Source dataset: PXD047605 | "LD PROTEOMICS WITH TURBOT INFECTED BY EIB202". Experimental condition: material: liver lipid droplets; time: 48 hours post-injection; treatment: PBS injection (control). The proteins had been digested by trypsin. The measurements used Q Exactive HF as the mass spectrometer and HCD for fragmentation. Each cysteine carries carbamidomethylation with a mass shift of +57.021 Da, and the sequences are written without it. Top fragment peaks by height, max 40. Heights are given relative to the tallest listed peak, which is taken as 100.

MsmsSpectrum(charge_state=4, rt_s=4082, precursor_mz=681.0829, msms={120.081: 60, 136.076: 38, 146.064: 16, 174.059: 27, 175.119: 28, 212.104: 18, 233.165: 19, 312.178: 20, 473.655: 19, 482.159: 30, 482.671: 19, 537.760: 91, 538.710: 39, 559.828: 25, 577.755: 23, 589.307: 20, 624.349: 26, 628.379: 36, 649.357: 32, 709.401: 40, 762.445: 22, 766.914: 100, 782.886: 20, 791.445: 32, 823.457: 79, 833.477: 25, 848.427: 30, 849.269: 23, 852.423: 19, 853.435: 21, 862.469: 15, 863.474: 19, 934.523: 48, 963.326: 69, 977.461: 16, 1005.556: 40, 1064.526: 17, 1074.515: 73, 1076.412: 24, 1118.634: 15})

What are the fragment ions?
y1: 175.12
y2: 312.18
y5: 649.36
y6: 762.45
y7: 833.48
y8: 934.52
y9: 1005.56
y10: 1118.63
y10++: 559.83
y11++: 624.35
y13++: 709.40
y14++: 766.91
y15++: 823.46
b8: 963.33
b8++: 482.16
b9: 1076.41
b9++: 538.71
b8-NH3++: 473.66
imm Y: 136.08

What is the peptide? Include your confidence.
* M[Oxidation]HDYDGNNLLDGLELATAITHVHR 99%

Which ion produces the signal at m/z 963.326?
m/z 963.326 represents b8, namely the first 8 residues (MHDYDGNN), charge 1+.